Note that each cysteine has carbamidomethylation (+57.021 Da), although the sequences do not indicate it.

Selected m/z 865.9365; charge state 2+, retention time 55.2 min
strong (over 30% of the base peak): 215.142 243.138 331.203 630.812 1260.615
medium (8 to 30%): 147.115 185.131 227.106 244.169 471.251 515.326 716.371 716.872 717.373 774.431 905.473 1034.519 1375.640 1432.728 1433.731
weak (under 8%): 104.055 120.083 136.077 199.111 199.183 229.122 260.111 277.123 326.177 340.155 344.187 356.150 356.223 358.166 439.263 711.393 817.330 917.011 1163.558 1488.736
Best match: LEIDPEEMCVAISPK, 0.99
Modified residues: only the fixed ones | Calculated monoisotopic mass: 1729.8267 Da | Matched intensity: 79% | Observed mass: 1729.858 Da | Residues whose order the peaks leave open: L1-E2, C9-V10, A11-I12
Peak identities: 147.115 is y1+, 244.169 is y2+, 331.203 is y3+, 515.326 is y5+, 774.431 is y7+, 905.473 is y8+, 1034.519 is y9+, 1163.558 is y10+, 1260.615 is y11+, 630.812 is y11++, 1375.640 is y12+, 1488.736 is y13+, 243.138 is b2+, 356.223 is b3+, 471.251 is b4+, 215.142 is a2+, 185.131 is internal-AI, 199.111 is internal-PE-CO, 227.106 is internal-PE, 229.122 is internal-ID, 260.111 is internal-CV, 326.177 is internal-IDP, 340.155 is internal-EID-H2O, 356.150 is internal-PEE, 358.166 is internal-EID, 104.055 is imm(M)

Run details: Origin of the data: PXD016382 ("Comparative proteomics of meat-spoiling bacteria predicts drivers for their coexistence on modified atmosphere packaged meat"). Sample conditions: material: bacterial cells; medium: meat simulation medium; time: exponential growth phase. Cleavage enzyme: trypsin. Data were collected with HCD fragmentation on Q Exactive HF-X.